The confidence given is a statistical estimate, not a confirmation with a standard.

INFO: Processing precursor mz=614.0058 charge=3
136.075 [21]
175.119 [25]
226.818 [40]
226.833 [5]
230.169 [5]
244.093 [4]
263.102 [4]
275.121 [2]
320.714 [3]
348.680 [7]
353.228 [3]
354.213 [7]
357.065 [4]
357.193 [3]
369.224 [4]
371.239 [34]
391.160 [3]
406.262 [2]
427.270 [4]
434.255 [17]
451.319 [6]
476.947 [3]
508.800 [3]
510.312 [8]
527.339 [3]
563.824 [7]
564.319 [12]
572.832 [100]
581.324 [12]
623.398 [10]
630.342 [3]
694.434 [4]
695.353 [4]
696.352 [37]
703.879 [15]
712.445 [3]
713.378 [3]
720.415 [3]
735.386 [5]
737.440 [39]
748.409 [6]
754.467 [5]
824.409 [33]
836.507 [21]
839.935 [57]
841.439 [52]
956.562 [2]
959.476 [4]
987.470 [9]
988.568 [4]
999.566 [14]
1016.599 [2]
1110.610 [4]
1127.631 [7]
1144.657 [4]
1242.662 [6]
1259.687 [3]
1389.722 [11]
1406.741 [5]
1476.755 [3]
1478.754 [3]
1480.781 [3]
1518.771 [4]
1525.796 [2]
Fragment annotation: 175.119 = y1 +R, 371.239 = y3 +PV, 527.339 = y4 +R, 320.714 = y5 2+ +L, 754.467 = y6 +N, 427.270 = y7 2+ +V, 1016.599 = y8 +Y, 508.800 = y8 2+, 1144.657 = y9 +Q, 572.832 = y9 2+, 1259.687 = y10 +D, 630.342 = y10 2+, 1406.741 = y11 +F, 703.879 = y11 2+, 434.255 = b1 +(+304.21)-E, 581.324 = b2 +F, 696.352 = b3 +D, 824.409 = b4 +Q, 987.470 = b5 +Y, 735.386 = b9 2+, 353.228 = y3-H2O, 354.213 = y3-NH3, 510.312 = y4-NH3, 623.398 = y5-NH3, 737.440 = y6-NH3, 369.224 = y6-NH3 2+, 836.507 = y7-NH3, 999.566 = y8-NH3, 1127.631 = y9-NH3, 564.319 = y9-NH3 2+, 1242.662 = y10-NH3, 1389.722 = y11-NH3, 406.262 = a1, 959.476 = a5, 244.093 = int. DQ, 263.102 = int. FD, 391.160 = int. FDQ, 136.075 = imm. Y
Assignment: (+304.21)-EFDQYVNLRPVR (confident)
Modified residues: a TMTpro tag on the N-terminus | Molecular formula: C77[13C]7H131N21[15N]2O23 | Theoretical neutral mass: 1838.9964 Da | Matched intensity: 68% | Measured neutral mass: 1838.996 Da

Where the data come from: Cleavage enzyme: trypsin. These spectra were measured on Orbitrap Fusion Lumos.